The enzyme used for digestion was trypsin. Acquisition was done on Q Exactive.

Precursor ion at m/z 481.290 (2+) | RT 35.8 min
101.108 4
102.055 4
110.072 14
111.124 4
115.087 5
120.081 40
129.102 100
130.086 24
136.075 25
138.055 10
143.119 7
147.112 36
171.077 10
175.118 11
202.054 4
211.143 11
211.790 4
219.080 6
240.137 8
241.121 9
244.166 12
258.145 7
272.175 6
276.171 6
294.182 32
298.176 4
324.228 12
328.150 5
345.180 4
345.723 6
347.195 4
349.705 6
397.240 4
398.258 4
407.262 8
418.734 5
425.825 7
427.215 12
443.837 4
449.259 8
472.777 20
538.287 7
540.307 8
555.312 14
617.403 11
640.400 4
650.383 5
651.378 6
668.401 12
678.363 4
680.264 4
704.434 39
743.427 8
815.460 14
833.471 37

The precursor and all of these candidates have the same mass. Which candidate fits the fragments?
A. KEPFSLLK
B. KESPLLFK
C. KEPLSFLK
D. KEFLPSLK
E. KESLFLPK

Candidate B: KESPLLFK.

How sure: 99%
Peak identities: 101.108 -> a(1), 102.055 -> immonium E, 120.081 -> immonium F, 129.102 -> y(1)-H2O, 130.086 -> y(1)-NH3, 147.112 -> y(1), 211.143 -> int PL, 240.137 -> b(2)-H2O, 241.121 -> b(2)-NH3, 258.145 -> b(2), 276.171 -> y(2)-H2O, 294.182 -> y(2), 298.176 -> int SPL, 324.228 -> int PLL, 328.150 -> b(3)-NH3, 345.180 -> b(3), 407.262 -> y(3), 472.777 -> p-NH3^2, 538.287 -> b(5)-NH3, 555.312 -> b(5), 617.403 -> y(5), 640.400 -> a(6), 650.383 -> b(6)-H2O, 651.378 -> b(6)-NH3, 668.401 -> b(6), 704.434 -> y(6), 815.460 -> b(7), 833.471 -> y(7)